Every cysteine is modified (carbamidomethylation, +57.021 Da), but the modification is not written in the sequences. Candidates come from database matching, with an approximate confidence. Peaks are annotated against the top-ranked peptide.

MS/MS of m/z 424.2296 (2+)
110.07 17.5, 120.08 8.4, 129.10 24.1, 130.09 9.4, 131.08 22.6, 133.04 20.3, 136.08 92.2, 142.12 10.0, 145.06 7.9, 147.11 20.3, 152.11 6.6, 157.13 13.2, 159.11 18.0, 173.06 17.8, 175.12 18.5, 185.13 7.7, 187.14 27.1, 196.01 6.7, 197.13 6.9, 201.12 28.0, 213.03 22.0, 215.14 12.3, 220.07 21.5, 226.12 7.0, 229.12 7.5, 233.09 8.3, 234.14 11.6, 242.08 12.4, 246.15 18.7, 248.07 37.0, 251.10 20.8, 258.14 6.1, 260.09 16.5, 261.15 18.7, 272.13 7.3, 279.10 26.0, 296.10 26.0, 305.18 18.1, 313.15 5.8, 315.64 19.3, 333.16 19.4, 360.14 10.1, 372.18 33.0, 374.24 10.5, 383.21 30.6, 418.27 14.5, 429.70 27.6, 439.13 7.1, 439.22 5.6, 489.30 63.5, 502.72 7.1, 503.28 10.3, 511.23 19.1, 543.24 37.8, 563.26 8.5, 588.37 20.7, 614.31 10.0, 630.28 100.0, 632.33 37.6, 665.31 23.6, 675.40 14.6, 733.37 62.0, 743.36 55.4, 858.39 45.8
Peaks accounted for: 129.10 -> y1-H2O; 130.09 -> y1-NH3; 145.06 -> a2; 147.11 -> y1; 173.06 -> b2; 201.12 -> y4-NH3 2+; 234.14 -> y2; 242.08 -> b3-H2O; 260.09 -> b3; 305.18 -> y3; 418.27 -> y4; 489.30 -> y5; 588.37 -> y6; 614.31 -> b7; 675.40 -> y7
Match: DGSVAIASK
Match confidence: confident, 99%
Modified residues: none
Monoisotopic mass: 846.4447 Da
Precursor error: -0.1 ppm
Bonds covered: 7 of 8
Protein: Succinyl-CoA:3-ketoacid coenzyme A transferase 1, mitochondrial (OXCT1, P55809)
Residues: 177-185
Organism: Homo sapiens
Neutral mass: 846.445 Da

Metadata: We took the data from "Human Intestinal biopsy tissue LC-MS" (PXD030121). Organism of origin: Homo sapiens. Sample details: material: colon biopsy tissue; clinical group: severe ulcerative colitis; treatment: none (no infliximab history). The peptides result from digestion with trypsin. Fragment spectra were generated by HCD and measured on Orbitrap Exploris 480.